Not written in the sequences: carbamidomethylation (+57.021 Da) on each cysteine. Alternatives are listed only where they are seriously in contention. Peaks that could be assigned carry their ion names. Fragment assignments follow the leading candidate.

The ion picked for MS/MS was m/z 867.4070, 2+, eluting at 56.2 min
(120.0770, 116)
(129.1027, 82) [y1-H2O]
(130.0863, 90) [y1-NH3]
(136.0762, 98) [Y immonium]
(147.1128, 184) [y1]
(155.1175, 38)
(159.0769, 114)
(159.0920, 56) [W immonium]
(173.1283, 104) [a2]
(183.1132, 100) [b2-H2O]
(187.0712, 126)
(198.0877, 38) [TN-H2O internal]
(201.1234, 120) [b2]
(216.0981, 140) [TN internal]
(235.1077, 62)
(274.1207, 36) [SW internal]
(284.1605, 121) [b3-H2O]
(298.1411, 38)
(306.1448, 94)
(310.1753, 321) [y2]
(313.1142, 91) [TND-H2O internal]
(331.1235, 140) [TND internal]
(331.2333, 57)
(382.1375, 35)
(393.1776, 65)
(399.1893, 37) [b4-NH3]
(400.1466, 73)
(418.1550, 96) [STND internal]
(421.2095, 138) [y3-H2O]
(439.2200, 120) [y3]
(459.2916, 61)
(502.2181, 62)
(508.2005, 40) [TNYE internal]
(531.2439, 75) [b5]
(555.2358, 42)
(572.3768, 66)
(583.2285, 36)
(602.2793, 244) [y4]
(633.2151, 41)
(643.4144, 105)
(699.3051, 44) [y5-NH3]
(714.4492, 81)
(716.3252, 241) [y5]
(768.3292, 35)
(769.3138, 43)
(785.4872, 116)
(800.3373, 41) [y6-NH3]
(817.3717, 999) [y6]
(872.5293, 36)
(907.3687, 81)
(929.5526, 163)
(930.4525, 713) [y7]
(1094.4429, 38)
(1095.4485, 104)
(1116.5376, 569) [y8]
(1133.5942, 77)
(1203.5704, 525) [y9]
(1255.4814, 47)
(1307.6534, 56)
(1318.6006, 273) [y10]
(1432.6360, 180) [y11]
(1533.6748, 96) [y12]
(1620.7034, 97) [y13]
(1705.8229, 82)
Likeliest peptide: LSTNDSWITNYEYK (99%)
Molecular formula: C78H112N18O27
Intensity explained: 74%
Bonds covered: 13 of 13

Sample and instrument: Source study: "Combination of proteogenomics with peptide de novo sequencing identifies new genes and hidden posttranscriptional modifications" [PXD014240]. The sample originates from Sordaria macrospora. Enzymatic digestion was performed using trypsin.